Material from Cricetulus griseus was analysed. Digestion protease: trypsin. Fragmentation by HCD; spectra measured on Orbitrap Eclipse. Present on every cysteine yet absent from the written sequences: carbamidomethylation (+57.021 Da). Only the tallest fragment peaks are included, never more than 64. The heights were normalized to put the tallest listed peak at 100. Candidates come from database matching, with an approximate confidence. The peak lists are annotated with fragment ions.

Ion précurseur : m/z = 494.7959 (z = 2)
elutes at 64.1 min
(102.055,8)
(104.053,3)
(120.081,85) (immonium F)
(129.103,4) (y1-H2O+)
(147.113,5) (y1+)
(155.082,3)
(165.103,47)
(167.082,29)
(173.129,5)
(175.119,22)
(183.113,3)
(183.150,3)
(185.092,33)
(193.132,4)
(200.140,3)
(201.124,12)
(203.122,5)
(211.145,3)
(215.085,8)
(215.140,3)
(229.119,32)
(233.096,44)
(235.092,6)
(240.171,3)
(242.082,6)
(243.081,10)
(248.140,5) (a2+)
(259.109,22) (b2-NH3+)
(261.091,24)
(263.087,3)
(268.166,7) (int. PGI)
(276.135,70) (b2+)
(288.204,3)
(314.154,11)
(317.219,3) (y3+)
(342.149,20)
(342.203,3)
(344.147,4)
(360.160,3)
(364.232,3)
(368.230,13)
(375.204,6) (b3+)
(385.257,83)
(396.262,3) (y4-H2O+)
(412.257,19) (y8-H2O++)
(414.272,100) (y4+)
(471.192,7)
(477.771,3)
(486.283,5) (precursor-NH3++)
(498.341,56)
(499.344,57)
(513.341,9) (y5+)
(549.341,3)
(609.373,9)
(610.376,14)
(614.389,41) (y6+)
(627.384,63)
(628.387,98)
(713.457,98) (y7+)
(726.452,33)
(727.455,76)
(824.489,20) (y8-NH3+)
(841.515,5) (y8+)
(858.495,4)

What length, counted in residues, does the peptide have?
9 residues long.

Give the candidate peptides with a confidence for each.
FQVTVPGIK, probability 99%

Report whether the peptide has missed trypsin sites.
No site was missed.

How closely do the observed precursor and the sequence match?
Calc. m/z 494.7949, error +2.0 ppm.

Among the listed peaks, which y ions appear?
y1, y3, y4, y5, y6, y7 and y8.